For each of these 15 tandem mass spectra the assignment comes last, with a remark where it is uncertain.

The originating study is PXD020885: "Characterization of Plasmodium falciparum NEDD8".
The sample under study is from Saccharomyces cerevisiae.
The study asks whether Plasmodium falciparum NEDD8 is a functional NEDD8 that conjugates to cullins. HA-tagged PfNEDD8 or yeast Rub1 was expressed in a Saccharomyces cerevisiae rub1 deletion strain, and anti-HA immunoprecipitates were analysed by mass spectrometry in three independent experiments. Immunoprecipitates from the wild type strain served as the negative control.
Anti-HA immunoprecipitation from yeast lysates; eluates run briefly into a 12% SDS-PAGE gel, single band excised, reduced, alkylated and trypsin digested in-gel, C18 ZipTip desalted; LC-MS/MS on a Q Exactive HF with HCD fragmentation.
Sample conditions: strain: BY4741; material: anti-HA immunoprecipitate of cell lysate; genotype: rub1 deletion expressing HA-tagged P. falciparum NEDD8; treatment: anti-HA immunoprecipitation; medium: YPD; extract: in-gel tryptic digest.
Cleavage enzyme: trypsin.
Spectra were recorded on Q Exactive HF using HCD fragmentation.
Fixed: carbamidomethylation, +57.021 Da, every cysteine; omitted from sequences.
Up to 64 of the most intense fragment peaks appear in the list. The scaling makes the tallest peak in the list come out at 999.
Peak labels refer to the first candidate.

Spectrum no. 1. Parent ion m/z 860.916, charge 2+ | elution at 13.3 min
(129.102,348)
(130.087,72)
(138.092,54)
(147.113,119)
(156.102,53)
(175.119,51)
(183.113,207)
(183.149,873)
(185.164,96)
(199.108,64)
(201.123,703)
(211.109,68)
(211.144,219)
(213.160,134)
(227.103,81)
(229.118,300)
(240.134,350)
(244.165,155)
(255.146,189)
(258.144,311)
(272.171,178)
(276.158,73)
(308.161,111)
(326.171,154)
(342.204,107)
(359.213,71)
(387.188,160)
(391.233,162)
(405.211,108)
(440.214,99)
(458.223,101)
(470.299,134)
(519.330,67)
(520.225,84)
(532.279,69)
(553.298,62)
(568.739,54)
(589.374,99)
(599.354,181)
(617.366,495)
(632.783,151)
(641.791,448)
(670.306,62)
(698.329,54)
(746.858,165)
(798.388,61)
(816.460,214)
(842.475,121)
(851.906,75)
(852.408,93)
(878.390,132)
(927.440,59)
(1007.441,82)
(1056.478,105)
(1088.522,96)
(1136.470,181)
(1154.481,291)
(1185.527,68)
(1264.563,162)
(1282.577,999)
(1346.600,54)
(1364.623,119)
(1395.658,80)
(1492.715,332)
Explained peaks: 129.102 [y1-18]; 130.087 [y1-17]; 147.113 [y1]; 183.149 [internal-PI-28]; 199.108 [internal-PE-28]; 201.123 [a2]; 211.109 [b2-18]; 211.144 [internal-PI]; 227.103 [internal-PE]; 229.118 [b2]; 258.144 [y2-18]; 276.158 [y2]; 308.161 [b3-18]; 326.171 [b3]; 387.188 [internal-EEK]; 520.225 [y8-17(2+)]; 632.783 [y10-18(2+)]; 641.791 [y10(2+)]; 670.306 [y5]; 698.329 [y11(2+)]; 746.858 [y12(2+)]; 798.388 [y6]; 851.906 [prec-18(2+)]; 852.408 [prec-17(2+)]; 927.440 [y7]; 1056.478 [y8]; 1185.527 [y9]; 1264.563 [y10-18]; 1282.577 [y10]; 1395.658 [y11]; 1492.715 [y12]
Best hit: EVPIPEEEKKDEEK with a sodium ion in place of a proton (+21.982 Da); the site is not settled (highly likely, 90%)
Observed mass: 1719.817 Da

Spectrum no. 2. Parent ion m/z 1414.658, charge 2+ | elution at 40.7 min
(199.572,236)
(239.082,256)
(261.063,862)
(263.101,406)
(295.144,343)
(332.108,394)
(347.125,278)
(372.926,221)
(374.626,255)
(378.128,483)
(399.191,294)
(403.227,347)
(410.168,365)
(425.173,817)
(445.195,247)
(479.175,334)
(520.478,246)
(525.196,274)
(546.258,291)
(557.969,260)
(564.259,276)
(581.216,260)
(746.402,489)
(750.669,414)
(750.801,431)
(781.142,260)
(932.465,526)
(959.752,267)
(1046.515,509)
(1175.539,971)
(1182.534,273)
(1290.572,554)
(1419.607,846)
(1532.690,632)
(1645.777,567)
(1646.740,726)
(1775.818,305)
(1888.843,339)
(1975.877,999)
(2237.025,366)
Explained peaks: 263.101 [internal-DF]; 295.144 [internal-FF]; 332.108 [internal-TDD]; 378.128 [internal-DDF]; 403.227 [y3]; 410.168 [internal-DFF]; 445.195 [b4]; 479.175 [internal-TDDF]; 525.196 [internal-DDFF]; 746.402 [y6]; 932.465 [y8]; 1046.515 [y9]; 1175.539 [y10]; 1182.534 [b10]; 1290.572 [y11]; 1419.607 [y12]; 1532.690 [y13]; 1645.777 [y14]; 1888.843 [y16]; 1975.877 [y17]
Best hit: LTDDFFISNELIEDENGELTEVER at M+1 (almost certain, 98%)
Intensity explained: 57%
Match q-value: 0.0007
From protein: Acetyl-CoA carboxylase (ACC1, Q00955)
Protein positions: 1532-1555
Observed mass: 2827.301 Da (M+1 peak)

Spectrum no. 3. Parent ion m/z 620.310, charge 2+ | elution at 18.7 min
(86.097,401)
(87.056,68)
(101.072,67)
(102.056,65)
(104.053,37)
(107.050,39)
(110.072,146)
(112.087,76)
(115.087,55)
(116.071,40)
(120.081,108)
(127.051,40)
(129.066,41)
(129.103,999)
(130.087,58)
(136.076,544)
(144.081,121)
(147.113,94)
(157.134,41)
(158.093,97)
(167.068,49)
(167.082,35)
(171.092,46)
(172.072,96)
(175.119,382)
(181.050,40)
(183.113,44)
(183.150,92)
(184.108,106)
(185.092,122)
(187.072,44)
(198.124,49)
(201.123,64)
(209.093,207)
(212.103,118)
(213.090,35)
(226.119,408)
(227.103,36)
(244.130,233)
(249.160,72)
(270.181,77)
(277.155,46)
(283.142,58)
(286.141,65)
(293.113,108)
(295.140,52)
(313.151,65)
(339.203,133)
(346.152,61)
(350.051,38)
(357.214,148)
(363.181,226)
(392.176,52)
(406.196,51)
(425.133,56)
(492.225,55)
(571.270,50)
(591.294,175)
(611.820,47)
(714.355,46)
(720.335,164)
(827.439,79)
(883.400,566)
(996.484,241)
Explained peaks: 86.097 [L/I immonium]; 102.056 [E immonium]; 104.053 [M immonium]; 112.087 [R-17 immonium]; 136.076 [Y immonium]; 158.093 [y1-17]; 175.119 [y1]; 187.072 [internal-EG]; 226.119 [b2-18]; 227.103 [b2-17]; 244.130 [b2]; 249.160 [internal-IY-28]; 277.155 [internal-IY]; 286.141 [internal-VEG]; 293.113 [internal-YE]; 339.203 [b3-18]; 346.152 [y3-17]; 357.214 [b3]; 363.181 [y3]; 406.196 [internal-IYE]; 492.225 [y4]; 591.294 [y5]; 720.335 [y6]; 883.400 [y7]; 996.484 [y8]
Best hit: DKIYEVEGMR (almost certain, 99%)
Intensity explained: 55%
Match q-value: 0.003
From protein: Pyruvate decarboxylase isozyme 1 (PDC1, P06169)
Protein positions: 35-44
Observed mass: 1238.605 Da
Peptide ends: one end was not made by the enzyme

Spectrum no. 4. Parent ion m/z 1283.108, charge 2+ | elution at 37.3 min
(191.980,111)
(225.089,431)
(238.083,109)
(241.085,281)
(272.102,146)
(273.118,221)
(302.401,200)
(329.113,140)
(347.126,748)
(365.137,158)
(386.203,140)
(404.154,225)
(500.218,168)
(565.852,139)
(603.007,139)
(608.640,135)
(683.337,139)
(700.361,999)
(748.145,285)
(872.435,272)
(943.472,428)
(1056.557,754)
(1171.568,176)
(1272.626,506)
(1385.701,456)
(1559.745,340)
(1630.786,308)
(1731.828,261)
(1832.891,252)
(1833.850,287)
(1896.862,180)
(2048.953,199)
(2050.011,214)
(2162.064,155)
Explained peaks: no assignments
Best hit: none found
Observed mass: 2564.201 Da

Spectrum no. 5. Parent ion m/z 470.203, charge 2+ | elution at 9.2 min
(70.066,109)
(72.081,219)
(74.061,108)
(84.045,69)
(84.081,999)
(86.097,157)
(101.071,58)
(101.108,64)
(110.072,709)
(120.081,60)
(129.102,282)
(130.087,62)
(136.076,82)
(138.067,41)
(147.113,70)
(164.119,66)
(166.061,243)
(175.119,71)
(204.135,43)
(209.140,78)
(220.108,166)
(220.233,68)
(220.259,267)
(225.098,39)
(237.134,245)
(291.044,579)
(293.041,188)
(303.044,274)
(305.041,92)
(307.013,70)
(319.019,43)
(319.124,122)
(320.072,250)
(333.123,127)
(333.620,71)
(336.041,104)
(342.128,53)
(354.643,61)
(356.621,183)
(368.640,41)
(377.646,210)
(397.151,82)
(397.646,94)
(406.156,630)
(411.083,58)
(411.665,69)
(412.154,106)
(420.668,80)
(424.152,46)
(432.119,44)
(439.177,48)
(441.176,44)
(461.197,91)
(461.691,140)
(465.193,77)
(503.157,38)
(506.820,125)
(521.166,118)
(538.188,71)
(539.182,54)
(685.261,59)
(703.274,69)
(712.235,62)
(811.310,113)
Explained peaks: 72.081 [V immonium]; 84.045 [Q-17 immonium]; 84.081 [K-17 immonium]; 101.071 [Q immonium]; 101.108 [K immonium]; 110.072 [H immonium]; 120.081 [F immonium]; 129.102 [y1-18]; 130.087 [y1-17]; 147.113 [y1]; 204.135 [y2]; 209.140 [a2]; 237.134 [b2]; 333.123 [b5(2+)]; 368.640 [b6(2+)]; 397.151 [b7(2+)]; 411.665 [y7-18(2+)]; 412.154 [y7-17(2+)]; 420.668 [y7(2+)]; 461.197 [prec-18(2+)]; 461.691 [prec-17(2+)]; 538.188 [y5-18]; 539.182 [y5-17]; 685.261 [y6-18]; 703.274 [y6]
Best hit: VHFDQAGK with a calcium ion in place of two protons (+37.947 Da); the site is not settled (highly likely, 90%)
Observed mass: 938.391 Da

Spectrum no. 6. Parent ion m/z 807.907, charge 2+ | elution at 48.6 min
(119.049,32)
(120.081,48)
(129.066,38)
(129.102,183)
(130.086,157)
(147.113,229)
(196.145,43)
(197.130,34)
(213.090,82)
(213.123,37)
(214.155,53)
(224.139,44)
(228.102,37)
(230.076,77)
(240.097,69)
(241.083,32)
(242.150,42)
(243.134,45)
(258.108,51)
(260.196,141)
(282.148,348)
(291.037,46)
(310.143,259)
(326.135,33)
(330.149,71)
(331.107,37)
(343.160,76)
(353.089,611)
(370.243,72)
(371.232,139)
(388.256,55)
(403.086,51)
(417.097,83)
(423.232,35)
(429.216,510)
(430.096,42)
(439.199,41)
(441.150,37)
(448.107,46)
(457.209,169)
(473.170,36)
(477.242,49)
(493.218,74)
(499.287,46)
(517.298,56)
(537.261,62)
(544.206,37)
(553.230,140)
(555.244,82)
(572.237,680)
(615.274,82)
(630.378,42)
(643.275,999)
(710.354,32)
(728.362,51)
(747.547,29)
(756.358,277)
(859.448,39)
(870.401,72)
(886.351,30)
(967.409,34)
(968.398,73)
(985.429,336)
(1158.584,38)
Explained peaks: 129.102 [y1-18]; 130.086 [y1-17]; 147.113 [y1]; 260.196 [y2]; 343.160 [internal-DQV]; 493.218 [b8(2+)]; 615.274 [a5]; 630.378 [y5]; 643.275 [b5]; 886.351 [b7]; 967.409 [b8-18]; 968.398 [b8-17]; 985.429 [b8]
Best hit: KYAEEDQVQELLK with a sodium ion in place of a proton (+21.982 Da); the site is not settled (less likely, 35%)
Observed mass: 1613.799 Da

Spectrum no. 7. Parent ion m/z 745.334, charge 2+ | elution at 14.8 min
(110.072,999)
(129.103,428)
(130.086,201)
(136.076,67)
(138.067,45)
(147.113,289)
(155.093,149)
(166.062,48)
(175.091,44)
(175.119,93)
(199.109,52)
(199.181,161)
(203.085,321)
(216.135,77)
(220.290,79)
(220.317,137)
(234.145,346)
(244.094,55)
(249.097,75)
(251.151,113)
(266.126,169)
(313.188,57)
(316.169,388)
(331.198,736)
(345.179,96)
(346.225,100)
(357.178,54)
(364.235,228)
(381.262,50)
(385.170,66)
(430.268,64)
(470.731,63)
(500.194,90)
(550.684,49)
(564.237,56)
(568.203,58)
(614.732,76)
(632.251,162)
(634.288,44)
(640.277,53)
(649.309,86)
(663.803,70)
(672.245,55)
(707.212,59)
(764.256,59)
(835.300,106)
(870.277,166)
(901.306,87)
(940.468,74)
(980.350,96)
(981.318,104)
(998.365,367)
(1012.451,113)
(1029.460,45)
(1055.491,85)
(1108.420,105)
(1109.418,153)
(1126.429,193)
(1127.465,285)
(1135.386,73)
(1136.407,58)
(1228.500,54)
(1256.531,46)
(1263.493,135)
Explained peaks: 110.072 [H immonium]; 129.103 [y1-18]; 130.086 [y1-17]; 136.076 [Y immonium]; 147.113 [y1]; 199.181 [a2]; 216.135 [y2-18]; 234.145 [y2]; 251.151 [internal-LH]; 266.126 [internal-HQ]; 345.179 [y3-18]; 346.225 [b3-18]; 364.235 [b3]; 564.237 [b9(2+)]; 632.251 [y10(2+)]; 672.245 [y6]; 835.300 [y7]; 980.350 [y8-18]; 998.365 [y8]; 1012.451 [b8]; 1108.420 [y9-18]; 1109.418 [y9-17]; 1126.429 [y9]; 1127.465 [b9]; 1256.531 [b10]; 1263.493 [y10]
Best hit: LLHQYYGDDESK plus a sodium ion in place of a proton (+21.982 Da), site not determined (highly likely, 90%)
From protein: Fatty acid synthase subunit beta (FAS1, P07149)
Protein positions: 1085-1096
Observed mass: 1488.653 Da

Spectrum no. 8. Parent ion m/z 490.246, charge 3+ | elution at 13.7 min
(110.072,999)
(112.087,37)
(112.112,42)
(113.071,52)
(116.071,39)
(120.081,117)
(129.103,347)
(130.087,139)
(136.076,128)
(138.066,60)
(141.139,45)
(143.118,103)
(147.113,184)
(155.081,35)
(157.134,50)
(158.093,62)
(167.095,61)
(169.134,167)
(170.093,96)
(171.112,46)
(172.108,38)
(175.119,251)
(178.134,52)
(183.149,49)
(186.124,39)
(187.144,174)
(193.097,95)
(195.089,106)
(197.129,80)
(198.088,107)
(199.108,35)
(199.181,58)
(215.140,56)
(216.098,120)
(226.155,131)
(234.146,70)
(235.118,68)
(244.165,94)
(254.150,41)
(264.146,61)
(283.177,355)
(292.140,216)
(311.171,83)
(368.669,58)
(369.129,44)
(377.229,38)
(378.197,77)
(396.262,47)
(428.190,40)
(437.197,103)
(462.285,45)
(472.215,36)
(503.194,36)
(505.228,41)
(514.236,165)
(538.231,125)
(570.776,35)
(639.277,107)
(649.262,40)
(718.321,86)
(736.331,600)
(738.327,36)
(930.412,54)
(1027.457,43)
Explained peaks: 110.072 [H immonium]; 129.103 [y1-18]; 130.087 [y1-17]; 147.113 [y1]; 155.081 [internal-PG]; 167.095 [internal-GH-28]; 171.112 [internal-PT-28]; 187.144 [internal-TI-28]; 195.089 [internal-GH]; 197.129 [internal-TI-18]; 198.088 [b3-18]; 199.108 [internal-PT]; 215.140 [internal-TI]; 216.098 [b3]; 234.146 [y2]; 235.118 [internal-HP]; 292.140 [internal-PGH]; 311.171 [b4-18]; 368.669 [y7(2+)]; 378.197 [y4]; 428.190 [y8-18(2+)]; 437.197 [y8(2+)]; 503.194 [internal-PTCGS]; 505.228 [y10-18(2+)]; 514.236 [y10(2+)]; 538.231 [y5]; 570.776 [y11(2+)]; 639.277 [y6]; 718.321 [y7-18]; 736.331 [y7]; 930.412 [y9]; 1027.457 [y10]
Best hit: GGTILPGHPTCGSSK (almost certain, 99%)
Intensity explained: 64%
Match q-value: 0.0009
From protein: Dihydroxy-acid dehydratase, mitochondrial (ILV3, P39522)
Protein positions: 166-180
Observed mass: 1467.716 Da
Peptide ends: one end was not made by the enzyme

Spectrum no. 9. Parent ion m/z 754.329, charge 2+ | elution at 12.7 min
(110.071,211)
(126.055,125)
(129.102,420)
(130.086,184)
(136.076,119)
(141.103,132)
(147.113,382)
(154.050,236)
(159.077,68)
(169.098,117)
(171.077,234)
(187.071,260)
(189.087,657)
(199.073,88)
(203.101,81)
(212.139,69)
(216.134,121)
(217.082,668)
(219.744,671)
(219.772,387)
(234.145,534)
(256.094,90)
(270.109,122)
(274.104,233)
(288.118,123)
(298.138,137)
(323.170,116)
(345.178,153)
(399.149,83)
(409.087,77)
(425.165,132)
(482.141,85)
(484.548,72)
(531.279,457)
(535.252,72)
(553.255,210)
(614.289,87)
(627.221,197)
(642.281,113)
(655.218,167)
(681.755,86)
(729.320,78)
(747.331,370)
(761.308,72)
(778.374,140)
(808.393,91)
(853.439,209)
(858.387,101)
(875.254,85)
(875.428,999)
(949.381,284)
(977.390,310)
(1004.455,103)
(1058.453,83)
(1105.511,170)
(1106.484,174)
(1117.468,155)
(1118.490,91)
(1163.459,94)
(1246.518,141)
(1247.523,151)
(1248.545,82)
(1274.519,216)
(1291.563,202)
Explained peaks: 129.102 [y1-18]; 130.086 [y1-17]; 147.113 [y1]; 189.087 [a2]; 199.073 [b2-18]; 216.134 [y2-18]; 217.082 [b2]; 234.145 [y2]; 256.094 [b3-18]; 270.109 [internal-GET-18]; 274.104 [b3]; 288.118 [internal-GET]; 298.138 [internal-PAE]; 323.170 [internal-PPQ]; 345.178 [y3-18]; 531.279 [y5]; 553.255 [y10(2+)]; 627.221 [a6]; 655.218 [b6]; 853.439 [y8]; 977.390 [b9]; 1004.455 [y9]; 1105.511 [y10]; 1246.518 [a12]; 1247.523 [a12+i]; 1274.519 [b12]; 1291.563 [y12]
Best hit: SEGETEPPQPAESK and a sodium ion in place of a proton (+21.982 Da), position not fixed by the fragments (highly likely, 90%)
From protein: Aromatic/aminoadipate aminotransferase 1 (ARO8, P53090)
Protein positions: 446-459
Observed mass: 1506.643 Da

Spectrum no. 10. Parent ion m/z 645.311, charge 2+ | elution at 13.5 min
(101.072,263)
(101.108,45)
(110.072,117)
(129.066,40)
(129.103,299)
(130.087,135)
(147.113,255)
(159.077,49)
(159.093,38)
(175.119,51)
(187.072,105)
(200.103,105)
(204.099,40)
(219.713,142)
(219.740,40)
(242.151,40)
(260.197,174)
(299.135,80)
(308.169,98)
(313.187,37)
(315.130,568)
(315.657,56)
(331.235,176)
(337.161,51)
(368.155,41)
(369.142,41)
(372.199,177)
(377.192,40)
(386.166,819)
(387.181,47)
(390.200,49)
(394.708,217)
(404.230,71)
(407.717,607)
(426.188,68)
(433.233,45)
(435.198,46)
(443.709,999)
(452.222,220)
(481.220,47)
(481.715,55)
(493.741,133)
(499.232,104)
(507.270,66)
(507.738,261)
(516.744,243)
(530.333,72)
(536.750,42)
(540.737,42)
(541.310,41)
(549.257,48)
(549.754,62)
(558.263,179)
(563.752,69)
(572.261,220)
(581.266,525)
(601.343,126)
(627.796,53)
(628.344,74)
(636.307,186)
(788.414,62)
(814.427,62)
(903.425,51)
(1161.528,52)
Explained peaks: 101.072 [Q immonium]; 101.108 [K immonium]; 110.072 [H immonium]; 129.103 [y1-18]; 130.087 [y1-17]; 147.113 [y1]; 200.103 [b2]; 337.161 [b3]; 435.198 [b8-17(2+)]; 443.709 [b8(2+)]; 507.270 [b5]; 507.738 [b9(2+)]; 563.752 [b10-17(2+)]; 572.261 [b10(2+)]; 636.307 [prec-18(2+)]
Best hit: AQHAVILDQEK plus a calcium ion in place of two protons (+37.947 Da), site not determined (highly likely, 90%)
Observed mass: 1288.607 Da

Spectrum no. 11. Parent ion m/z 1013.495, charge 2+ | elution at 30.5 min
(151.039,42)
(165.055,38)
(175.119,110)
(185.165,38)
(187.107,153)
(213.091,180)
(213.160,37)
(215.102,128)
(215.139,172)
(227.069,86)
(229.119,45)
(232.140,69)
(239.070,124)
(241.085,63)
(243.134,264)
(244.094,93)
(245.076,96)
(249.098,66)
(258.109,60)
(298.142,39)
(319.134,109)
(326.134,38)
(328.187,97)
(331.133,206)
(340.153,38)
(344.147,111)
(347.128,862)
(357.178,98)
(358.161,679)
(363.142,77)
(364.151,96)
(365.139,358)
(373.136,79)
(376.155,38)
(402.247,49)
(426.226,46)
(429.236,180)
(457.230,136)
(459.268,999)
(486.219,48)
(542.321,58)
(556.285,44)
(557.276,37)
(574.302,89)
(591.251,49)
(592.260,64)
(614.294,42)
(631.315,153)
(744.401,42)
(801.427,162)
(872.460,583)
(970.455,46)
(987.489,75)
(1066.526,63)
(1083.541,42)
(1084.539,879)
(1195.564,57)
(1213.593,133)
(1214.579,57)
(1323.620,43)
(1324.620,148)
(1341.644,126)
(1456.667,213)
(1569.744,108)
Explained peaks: 175.119 [y1]; 185.165 [internal-VL-28]; 187.107 [internal-DV-28]; 213.160 [internal-VL]; 215.102 [internal-DV]; 215.139 [a2]; 229.119 [internal-LD]; 232.140 [y2]; 243.134 [b2]; 244.094 [internal-DQ]; 245.076 [internal-ED]; 258.109 [internal-QE]; 326.134 [internal-EDV-18]; 328.187 [internal-DVL]; 340.153 [b3-18]; 344.147 [internal-EDV]; 357.178 [internal-LDQ]; 358.161 [b3]; 373.136 [internal-DQE]; 402.247 [y4]; 429.236 [a4]; 457.230 [b4]; 459.268 [y5]; 486.219 [internal-LDQE]; 614.294 [y7-17]; 631.315 [y7]; 744.401 [y8]; 801.427 [y9]; 872.460 [y10]; 970.455 [y11-17]; 987.489 [y11]; 1066.526 [y12-18]; 1084.539 [y12]; 1195.564 [y13-18]; 1213.593 [y13]; 1323.620 [y14-18]; 1324.620 [y14-17]; 1341.644 [y14]; 1456.667 [y15]; 1569.744 [y16]
Best hit: LEDVLDQEPDAGLGN(deam)GGLGR (almost certain, 99%)
Intensity explained: 70%
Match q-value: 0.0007
From protein: Glycogen phosphorylase (GPH1, P06738)
Protein positions: 172-191
Observed mass: 2024.975 Da

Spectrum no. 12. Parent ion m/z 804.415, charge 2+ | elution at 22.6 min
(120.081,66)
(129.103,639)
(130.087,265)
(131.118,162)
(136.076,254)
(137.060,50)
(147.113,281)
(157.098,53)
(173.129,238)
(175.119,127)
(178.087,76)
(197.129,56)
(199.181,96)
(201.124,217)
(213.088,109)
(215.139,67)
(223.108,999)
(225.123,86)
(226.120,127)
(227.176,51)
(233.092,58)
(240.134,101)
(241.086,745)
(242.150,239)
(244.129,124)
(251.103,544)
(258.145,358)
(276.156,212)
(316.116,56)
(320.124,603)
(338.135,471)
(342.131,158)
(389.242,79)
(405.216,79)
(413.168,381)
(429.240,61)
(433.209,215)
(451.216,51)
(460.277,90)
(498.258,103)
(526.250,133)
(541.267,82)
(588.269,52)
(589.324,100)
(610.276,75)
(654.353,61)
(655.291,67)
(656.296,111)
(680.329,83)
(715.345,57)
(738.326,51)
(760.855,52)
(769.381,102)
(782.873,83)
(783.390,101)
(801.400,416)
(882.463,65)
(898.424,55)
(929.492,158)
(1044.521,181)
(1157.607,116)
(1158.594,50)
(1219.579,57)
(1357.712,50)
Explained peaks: 129.103 [y1-18]; 130.087 [y1-17]; 136.076 [Y immonium]; 147.113 [y1]; 173.129 [internal-SL-28]; 199.181 [internal-LL-28]; 201.124 [internal-SL]; 213.088 [internal-PD]; 223.108 [a2]; 227.176 [internal-LL]; 233.092 [b2-18]; 244.129 [internal-DK]; 251.103 [b2]; 258.145 [y2-18]; 276.156 [y2]; 316.116 [internal-DEA]; 320.124 [b3-18]; 338.135 [b3]; 342.131 [internal-PDE]; 389.242 [y3]; 413.168 [internal-PDEA]; 433.209 [b4-18]; 451.216 [b4]; 460.277 [y4]; 526.250 [internal-PDEAI]; 589.324 [y5]; 655.291 [internal-PDEAIE]; 783.390 [y7-18]; 801.400 [y7]; 929.492 [y8]; 1044.521 [y9]; 1157.607 [y10]; 1219.579 [b11]; 1357.712 [y12]
Best hit: SYSLLDKPDEAIEK (almost certain, 99%)
Intensity explained: 71%
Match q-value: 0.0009
From protein: Fatty acid synthase subunit beta (FAS1, P07149)
Protein positions: 969-982
Observed mass: 1606.815 Da
Peptide ends: one end was not made by the enzyme

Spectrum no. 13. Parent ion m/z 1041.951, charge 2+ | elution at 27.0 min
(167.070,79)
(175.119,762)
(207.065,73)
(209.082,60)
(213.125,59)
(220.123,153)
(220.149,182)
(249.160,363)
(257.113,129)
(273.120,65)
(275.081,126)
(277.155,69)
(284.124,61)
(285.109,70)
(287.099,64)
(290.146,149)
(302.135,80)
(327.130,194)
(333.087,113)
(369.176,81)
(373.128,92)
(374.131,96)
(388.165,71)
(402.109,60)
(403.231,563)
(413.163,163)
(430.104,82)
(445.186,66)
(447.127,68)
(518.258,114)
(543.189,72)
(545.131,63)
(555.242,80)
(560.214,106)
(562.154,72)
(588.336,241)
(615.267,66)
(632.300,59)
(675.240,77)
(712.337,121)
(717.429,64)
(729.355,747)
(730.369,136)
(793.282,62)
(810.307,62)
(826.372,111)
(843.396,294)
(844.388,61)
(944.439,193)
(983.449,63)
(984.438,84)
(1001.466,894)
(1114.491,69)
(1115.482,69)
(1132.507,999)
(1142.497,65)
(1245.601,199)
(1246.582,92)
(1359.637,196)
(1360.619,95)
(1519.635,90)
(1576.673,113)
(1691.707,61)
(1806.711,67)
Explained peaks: 175.119 [y1]; 249.160 [a2]; 273.120 [y2-17]; 275.081 [internal-CN]; 277.155 [b2]; 290.146 [y2]; 327.130 [internal-PND]; 333.087 [internal-N(deam)GC]; 388.165 [internal-CNI]; 403.231 [y3]; 445.186 [internal-GCNI]; 447.127 [internal-N(deam)GCN]; 518.258 [y4]; 555.242 [internal-PNDID]; 615.267 [y5-17]; 632.300 [y5]; 729.355 [y6]; 826.372 [y7-17]; 843.396 [y7]; 944.439 [y8]; 983.449 [y9-18]; 984.438 [y9-17]; 1001.466 [y9]; 1114.491 [y10-18]; 1115.482 [y10-17]; 1132.507 [y10]; 1245.601 [y11]; 1359.637 [y12]; 1576.673 [y14]; 1691.707 [y15]
Best hit: LYDN(deam)GCNIMGTNPNDIDR (highly likely, 90%); alternatively LYDNGCNIMGTNPNDIDR at M+1 (less likely, 5%)
The 1 Da shift has two readings: isotope or deamidation.
Intensity explained: 69%
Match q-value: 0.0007
From protein: Carbamoyl phosphate synthase arginine-specific large chain (CPA2, P03965)
Protein positions: 673-690
Observed mass: 2081.887 Da

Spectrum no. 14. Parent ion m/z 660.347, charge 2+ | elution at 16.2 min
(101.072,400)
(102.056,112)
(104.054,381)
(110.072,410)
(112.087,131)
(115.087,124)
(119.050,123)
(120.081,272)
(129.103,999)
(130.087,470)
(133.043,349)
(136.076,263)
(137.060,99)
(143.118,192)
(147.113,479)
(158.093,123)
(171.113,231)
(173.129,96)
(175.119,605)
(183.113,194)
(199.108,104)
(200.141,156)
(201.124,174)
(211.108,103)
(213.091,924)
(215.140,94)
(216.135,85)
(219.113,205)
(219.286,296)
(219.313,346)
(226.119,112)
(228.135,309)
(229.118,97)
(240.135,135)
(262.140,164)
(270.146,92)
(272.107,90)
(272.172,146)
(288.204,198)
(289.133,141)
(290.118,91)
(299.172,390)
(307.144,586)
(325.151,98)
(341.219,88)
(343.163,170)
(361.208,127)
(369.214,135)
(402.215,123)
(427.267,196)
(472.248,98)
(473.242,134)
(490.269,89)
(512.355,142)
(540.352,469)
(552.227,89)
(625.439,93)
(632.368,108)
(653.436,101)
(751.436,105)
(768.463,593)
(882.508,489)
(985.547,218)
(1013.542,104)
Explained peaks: no assignments
Best hit: not identified
Observed mass: 1318.679 Da

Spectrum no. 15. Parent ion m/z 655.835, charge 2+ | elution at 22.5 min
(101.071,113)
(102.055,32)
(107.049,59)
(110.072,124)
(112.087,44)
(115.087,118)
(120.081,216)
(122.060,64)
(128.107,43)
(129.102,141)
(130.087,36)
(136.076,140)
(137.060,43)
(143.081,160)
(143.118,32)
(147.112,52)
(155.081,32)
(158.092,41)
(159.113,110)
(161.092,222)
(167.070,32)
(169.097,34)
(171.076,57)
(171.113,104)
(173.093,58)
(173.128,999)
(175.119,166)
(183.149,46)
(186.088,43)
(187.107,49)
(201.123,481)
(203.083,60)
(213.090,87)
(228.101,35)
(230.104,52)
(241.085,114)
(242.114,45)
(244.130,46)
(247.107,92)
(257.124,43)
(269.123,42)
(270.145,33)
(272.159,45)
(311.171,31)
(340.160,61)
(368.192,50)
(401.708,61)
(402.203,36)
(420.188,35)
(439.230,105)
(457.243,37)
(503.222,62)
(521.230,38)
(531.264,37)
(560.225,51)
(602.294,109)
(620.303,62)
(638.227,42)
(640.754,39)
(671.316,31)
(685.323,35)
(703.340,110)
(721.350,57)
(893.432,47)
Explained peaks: 136.076 [Y immonium]; 143.081 [y2-18]; 143.118 [internal-VA-28]; 155.081 [internal-TA-18]; 159.113 [internal-VS-28]; 161.092 [y2]; 169.097 [internal-VS-18]; 171.113 [internal-VA]; 173.093 [internal-TA]; 173.128 [a2]; 186.088 [internal-AGG]; 187.107 [internal-VS]; 201.123 [b2]; 244.130 [internal-TAA]; 257.124 [internal-AGGA]; 272.159 [b3]; 311.171 [b4-18]; 368.192 [b5-18]; 439.230 [b6-18]; 457.243 [b6]; 602.294 [b7-18]; 620.303 [b7]; 703.340 [b8-18]; 721.350 [b8]
Best hit: TVAGGAYTVSTAAAA (highly likely, 85%)
Intensity explained: 55%
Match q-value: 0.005
From protein: Large ribosomal subunit protein eL43A (RPL43A, P0CX25)
Protein positions: 63-77
Observed mass: 1309.655 Da
Peptide ends: one end was not made by the enzyme